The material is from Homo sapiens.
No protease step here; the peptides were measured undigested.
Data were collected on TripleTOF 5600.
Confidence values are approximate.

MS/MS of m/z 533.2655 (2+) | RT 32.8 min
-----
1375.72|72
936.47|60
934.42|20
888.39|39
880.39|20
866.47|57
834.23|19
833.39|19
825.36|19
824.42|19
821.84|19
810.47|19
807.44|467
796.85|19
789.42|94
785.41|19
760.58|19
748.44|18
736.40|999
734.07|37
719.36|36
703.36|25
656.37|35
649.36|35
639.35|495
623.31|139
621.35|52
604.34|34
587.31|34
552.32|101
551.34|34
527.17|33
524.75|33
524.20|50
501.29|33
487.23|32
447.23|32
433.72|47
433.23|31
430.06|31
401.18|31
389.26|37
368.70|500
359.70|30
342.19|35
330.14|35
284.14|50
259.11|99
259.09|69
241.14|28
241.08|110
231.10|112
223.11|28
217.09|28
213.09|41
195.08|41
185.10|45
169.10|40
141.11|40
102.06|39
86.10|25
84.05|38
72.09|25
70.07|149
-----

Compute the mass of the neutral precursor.
1064.516 Da [(m/z − 1.00728) × 2].

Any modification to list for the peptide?
No modification to report.

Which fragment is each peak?
231.10 [a2] | 241.08 [b2-H2O] | 259.09 [b2] | 359.70 [y6-H2O^2] | 368.70 [y6^2] | 389.26 [y3] | 524.75 [precursor-NH3^2] | 552.32 [y4] | 639.35 [y5] | 719.36 [y6-NH3] | 736.40 [y6] | 789.42 [y7-H2O] | 807.44 [y7] | 833.39 [b7] | 934.42 [b8] | 936.47 [y8]

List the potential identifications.
1. EEAPSYRTL	very high, 99%

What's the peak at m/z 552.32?
m/z 552.32 is due to y4, that is, the last 4 residues (YRTL), charge 1+.

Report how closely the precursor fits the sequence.
Calculated m/z: 533.2642; error: +2.4 ppm.